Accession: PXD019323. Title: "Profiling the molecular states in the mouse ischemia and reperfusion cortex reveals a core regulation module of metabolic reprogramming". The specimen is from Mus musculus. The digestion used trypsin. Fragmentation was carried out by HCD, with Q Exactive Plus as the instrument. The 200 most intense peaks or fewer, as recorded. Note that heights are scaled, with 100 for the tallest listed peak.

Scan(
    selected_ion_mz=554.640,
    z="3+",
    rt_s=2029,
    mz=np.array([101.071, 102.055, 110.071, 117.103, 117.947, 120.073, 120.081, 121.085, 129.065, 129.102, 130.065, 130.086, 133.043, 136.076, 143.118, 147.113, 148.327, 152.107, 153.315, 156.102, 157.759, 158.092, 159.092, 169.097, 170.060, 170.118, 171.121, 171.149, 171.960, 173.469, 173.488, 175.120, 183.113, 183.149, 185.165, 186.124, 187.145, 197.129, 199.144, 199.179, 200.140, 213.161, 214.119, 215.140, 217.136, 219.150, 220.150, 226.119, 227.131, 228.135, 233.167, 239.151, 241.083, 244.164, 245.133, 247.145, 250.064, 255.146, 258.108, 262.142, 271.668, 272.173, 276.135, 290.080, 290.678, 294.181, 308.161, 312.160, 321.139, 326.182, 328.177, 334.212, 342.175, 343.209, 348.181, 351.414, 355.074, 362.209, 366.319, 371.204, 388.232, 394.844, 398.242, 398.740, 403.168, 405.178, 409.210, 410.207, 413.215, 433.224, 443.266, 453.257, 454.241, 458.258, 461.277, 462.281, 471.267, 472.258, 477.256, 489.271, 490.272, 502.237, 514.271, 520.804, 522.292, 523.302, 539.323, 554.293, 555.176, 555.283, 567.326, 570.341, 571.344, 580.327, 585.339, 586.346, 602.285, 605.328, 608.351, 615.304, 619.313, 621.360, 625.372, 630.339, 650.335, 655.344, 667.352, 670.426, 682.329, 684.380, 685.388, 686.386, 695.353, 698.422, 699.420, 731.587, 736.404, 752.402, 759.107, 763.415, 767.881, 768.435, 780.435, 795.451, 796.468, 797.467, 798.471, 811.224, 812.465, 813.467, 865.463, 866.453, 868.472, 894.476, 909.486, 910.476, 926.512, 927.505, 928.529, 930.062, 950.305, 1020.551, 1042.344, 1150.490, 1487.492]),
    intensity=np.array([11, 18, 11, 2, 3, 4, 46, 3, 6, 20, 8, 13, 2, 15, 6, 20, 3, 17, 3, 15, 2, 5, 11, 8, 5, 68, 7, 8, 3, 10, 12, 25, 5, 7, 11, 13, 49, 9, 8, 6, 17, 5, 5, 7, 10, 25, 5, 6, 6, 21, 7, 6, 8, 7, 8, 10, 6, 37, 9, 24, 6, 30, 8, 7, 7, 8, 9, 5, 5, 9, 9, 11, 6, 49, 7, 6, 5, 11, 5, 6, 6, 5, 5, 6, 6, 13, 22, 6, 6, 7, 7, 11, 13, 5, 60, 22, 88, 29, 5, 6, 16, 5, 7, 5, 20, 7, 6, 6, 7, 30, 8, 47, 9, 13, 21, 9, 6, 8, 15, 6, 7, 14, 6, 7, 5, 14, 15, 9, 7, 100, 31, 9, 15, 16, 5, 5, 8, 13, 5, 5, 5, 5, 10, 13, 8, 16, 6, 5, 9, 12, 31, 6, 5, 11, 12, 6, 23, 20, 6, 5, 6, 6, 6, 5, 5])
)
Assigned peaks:
| m/z | ion |
|---|---|
| 101.071 | imm(Q) |
| 102.055 | imm(E) |
| 120.081 | imm(F) |
| 121.085 | imm(F) isotope |
| 158.092 | y1-NH3 |
| 169.097 | internal AP |
| 175.120 | y1 |
| 186.124 | internal NV-CO |
| 200.140 | internal LN-CO |
| 214.119 | internal NV |
| 219.150 | a2 |
| 228.135 | internal LN |
| 247.145 | b2 |
| 255.146 | y2-NH3 |
| 258.108 | internal QE |
| 272.173 | y2 |
| 276.135 | internal FQ |
| 326.182 | y3-NH3 |
| 334.212 | internal K(+86.04)F-CO |
| 343.209 | y3 |
| 362.209 | internal K(+86.04)F |
| 405.178 | internal FQE |
| 413.215 | internal NVQA |
| 433.224 | b6 2+ |
| 443.266 | b3-H2O |
| 453.257 | y4-H2O |
| 454.241 | y4-NH3 |
| 461.277 | b3 |
| 462.281 | b3 isotope |
| 471.267 | y4 |
| 570.341 | y5 |
| 571.344 | y5 isotope |
| 608.351 | b4 |
| 619.313 | internal K(+86.04)FQE |
| 667.352 | y6-NH3 |
| 684.380 | y6 |
| 685.388 | y6 isotope |
| 686.386 | y6 2nd isotope |
| 736.404 | b5 |
| 780.435 | y7-NH3 |
| 797.467 | y7 |
| 798.471 | y7 isotope |
| 865.463 | b6 |
| 909.486 | y8-NH3 |
| 926.512 | y8 |
Shortlist:
- FVK(+86.04)FQELNVQAPR (fairly confident, 90%)
Formula: C77H120N20O21 | Theoretical neutral mass: 1660.8937 Da | Matched intensity: 45% | Bond coverage: 11 of 12 | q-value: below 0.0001 | Source protein: Leucine-rich glioma-inactivated protein 1 (Lgi1, Q9JIA1) | Location: 511-523 | Neutral mass: 1660.898 Da